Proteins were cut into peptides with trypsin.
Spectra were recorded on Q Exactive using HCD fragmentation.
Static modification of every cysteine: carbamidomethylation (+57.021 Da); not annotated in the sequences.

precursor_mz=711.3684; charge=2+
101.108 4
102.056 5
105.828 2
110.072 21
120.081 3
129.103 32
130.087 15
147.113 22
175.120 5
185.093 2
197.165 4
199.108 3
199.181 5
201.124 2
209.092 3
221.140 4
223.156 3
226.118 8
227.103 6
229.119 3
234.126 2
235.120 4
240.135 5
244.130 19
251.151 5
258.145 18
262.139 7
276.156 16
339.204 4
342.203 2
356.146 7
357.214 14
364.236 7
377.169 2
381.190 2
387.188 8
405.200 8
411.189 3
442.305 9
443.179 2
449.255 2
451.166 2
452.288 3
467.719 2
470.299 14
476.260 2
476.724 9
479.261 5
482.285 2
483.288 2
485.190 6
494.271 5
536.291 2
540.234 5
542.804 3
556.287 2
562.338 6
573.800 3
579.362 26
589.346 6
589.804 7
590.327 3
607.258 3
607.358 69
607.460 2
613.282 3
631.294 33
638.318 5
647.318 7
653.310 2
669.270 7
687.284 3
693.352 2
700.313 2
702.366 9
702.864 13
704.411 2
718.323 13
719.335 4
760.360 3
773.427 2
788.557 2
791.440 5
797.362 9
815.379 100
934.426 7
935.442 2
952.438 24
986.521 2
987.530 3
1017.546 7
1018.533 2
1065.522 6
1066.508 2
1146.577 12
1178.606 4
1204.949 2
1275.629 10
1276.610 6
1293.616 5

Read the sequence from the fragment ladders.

Precursor at m/z 711.3684 and 2+, hence neutral mass 1420.722 Da.

Starting from water plus a proton (19.018), the y series reads from the C-terminus:
y1 147.113: +128.095 = K
y2 276.156: +129.043 = E
y3 405.200: +129.044 = E
y5 631.294: +226.094 = possibly E + P
y6 718.323: +87.029 = S
y7 815.379: +97.056 = P
y8 952.438: +137.059 = H
y9 1065.522: +113.084 = L/I
y10 1178.606: +113.084 = L/I
Step from the final y ion to the whole peptide (MH+): 243.12 = possibly D + K, or R + S

b series from the N-terminal end, starting value H+ (1.007):
b2 244.130: +243.123 = possibly D + K, or R + S
b3 357.214: +113.084 = L/I
b4 470.299: +113.085 = L/I
b5 607.358: +137.059 = H
b6 704.411: +97.053 = P
b7 791.440: +87.029 = S
b9 1017.546: +226.106 = possibly E + P
b10 1146.577: +129.031 = E
b11 1275.629: +129.052 = E
Step from the last b ion to MH+ less water: 128.09 = K

Sequence with mass gaps: [243.123]LLHPS[226.106]EEK. Mass does not tell L from I, so L stands for either.

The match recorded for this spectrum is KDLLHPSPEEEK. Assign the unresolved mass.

Gap 243.123 -> KD (243.122)
Gap 226.106 -> PE (226.095)
Total: 1420.720 Da calculated, 1420.722 Da from the precursor.

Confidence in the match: 99%
Fragment annotation: y7 at 815.379, b5 at 607.358, y5 at 631.294, y1-18 at 129.103, a5 at 579.362, y8 at 952.438, y1 at 147.113, immonium H at 110.072, b2 at 244.130, y2-18 at 258.145, y2 at 276.156, y1-17 at 130.087, b3 at 357.214, b4 at 470.299, precursor-17^2 at 702.864, y6 at 718.323, b10 at 1146.577, b11 at 1275.629, y8^2 at 476.724, a4 at 442.305, precursor-18^2 at 702.366, y7-18 at 797.362, y3-18 at 387.188, b2-18 at 226.118, y3 at 405.200, internal-PEE at 356.146, b9 at 1017.546, y11^2 at 647.318, y8-18 at 934.426, y10^2 at 589.804, internal-PSPEEE at 669.270, internal-LLH at 364.236, internal-PEEE at 485.190, b2-17 at 227.103, b5-18 at 589.346, y9 at 1065.522, y11-17 at 1276.610, b7 at 791.440, internal-LH at 251.151, internal-PSPEE at 540.234, immonium E at 102.056, b11^2 at 638.318, internal-DLLH at 479.261, a1 at 101.108, b3-18 at 339.204, y10 at 1178.606, internal-HP at 235.120, b4-18 at 452.288, y5-18 at 613.282, internal-DL at 229.119, b5-17 at 590.327, internal-LH-28 at 223.156, internal-PSPE at 411.189, b10^2 at 573.800, internal-DLL at 342.203, b6 at 704.411, y6-18 at 700.313, internal-PS at 185.093, b7-18 at 773.427, internal-SPEE at 443.179, internal-DL-28 at 201.124, y8-18^2 at 467.719